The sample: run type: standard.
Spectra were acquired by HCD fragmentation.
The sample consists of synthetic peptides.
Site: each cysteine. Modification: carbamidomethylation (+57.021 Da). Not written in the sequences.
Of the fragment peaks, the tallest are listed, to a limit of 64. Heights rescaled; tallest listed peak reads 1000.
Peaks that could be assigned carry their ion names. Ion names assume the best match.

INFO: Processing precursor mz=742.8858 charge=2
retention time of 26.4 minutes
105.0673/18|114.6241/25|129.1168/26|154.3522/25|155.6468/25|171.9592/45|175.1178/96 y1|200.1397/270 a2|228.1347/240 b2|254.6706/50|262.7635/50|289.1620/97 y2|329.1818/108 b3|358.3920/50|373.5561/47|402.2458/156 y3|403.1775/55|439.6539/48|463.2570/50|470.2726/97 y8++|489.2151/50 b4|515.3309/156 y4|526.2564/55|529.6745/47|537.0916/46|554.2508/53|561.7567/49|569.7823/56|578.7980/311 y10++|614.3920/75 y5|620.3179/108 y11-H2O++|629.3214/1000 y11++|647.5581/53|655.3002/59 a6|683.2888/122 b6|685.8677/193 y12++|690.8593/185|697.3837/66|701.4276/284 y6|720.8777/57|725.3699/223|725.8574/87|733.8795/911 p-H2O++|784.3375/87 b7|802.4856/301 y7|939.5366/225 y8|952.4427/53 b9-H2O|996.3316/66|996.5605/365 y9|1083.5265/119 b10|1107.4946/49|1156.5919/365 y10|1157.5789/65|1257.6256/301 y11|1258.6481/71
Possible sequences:
* NLTCGHTSVILNR | 0.99
PTMs: only the fixed ones
Molecular formula: C61H105N21O20S
Error: +0.3 ppm
Share of listed intensity explained: 78%
Backbone bonds with an ion: 12 of 12
Stretches of unproven order: none